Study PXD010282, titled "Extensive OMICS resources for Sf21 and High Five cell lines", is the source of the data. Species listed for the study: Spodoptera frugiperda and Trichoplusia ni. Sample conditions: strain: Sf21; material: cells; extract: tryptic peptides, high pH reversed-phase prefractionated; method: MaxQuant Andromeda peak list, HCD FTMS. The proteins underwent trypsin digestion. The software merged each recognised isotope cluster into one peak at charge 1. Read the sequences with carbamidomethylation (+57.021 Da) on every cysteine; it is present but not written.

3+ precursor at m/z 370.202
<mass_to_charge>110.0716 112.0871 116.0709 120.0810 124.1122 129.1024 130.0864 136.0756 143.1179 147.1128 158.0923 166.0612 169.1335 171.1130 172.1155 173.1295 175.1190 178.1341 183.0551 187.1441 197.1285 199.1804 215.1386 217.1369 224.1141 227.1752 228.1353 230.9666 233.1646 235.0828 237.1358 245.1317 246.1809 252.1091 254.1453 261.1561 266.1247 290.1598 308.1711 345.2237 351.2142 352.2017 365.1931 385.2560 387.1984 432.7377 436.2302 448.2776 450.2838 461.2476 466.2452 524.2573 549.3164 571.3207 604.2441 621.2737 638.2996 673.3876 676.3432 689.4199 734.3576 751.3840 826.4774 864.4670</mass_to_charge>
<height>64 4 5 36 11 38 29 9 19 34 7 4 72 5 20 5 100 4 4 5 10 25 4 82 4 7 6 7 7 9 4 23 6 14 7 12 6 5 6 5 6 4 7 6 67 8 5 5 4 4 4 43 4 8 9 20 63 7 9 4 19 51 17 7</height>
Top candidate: IMLLNHPDR
Probability correct: 99%
Modified residues: none
Calculated monoisotopic mass: 1107.5859 Da
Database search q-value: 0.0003
Precursor neutral mass: 1107.584 Da
Residues whose order the peaks leave open: I1-M2, P7-D8
Labelled peaks: 110.0716: H immonium; 112.0871: R-NH3 immonium; 158.0923: y1-NH3; 175.1190: y1; 199.1804: LL-CO internal; 217.1369: a2; 224.1141: NH-CO internal; 227.1752: LL internal; 228.1353: LN internal; 245.1317: b2; 252.1091: NH internal; 365.1931: LNH internal; 387.1984: y3; 432.7377: y7²⁺; 524.2573: y4; 621.2737: y5-NH3; 638.2996: y5; 734.3576: y6-NH3; 751.3840: y6; 864.4670: y7